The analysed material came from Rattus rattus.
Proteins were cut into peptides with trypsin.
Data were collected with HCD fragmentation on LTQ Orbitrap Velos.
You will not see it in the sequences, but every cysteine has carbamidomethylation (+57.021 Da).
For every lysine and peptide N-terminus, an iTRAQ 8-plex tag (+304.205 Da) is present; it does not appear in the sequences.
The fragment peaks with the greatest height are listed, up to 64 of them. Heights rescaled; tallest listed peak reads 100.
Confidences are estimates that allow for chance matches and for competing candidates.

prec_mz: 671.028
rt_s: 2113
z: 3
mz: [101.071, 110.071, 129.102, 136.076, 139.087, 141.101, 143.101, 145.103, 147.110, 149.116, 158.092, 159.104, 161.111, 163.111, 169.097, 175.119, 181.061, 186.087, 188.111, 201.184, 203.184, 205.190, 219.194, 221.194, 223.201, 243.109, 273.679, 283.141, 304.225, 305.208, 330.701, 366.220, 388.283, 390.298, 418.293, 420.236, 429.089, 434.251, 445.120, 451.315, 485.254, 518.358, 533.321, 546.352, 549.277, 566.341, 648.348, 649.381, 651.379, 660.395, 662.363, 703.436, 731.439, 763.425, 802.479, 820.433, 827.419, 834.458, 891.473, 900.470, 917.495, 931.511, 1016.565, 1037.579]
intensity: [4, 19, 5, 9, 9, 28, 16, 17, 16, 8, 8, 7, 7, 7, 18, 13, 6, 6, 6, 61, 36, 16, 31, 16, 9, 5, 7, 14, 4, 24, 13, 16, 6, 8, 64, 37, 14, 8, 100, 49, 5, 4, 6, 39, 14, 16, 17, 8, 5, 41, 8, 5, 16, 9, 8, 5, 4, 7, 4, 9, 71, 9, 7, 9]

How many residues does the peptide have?
Length: 13 residues.

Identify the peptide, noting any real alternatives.
LQNAADVPANM[Oxidation]DK (prob. 0.99)

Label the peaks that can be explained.
917.495 b(6) | 418.293 b(1) | 451.315 y(1) | 660.395 b(3) | 546.352 b(2) | 305.208 cleaved tag | 731.439 b(4) | 566.341 y(2) | 283.141 int. PAN | 931.511 y(6)-CH4SO | 763.425 y(4)-CH4SO | 900.470 b(6)-NH3 | 390.298 a(1) | 649.381 y(3)-CH4SO | 1016.565 b(7) | 834.458 y(5)-CH4SO | 703.436 a(4) | 827.419 y(4) | 101.071 imm(Q) | 518.358 a(2)

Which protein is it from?
Cytosolic purine 5'-nucleotidase (Nt5c2, D3ZMY7, Rattus norvegicus), residues 9 to 21.

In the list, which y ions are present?
y1, y2 and y4.

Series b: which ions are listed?
b1, b2, b3, b4, b6 and b7.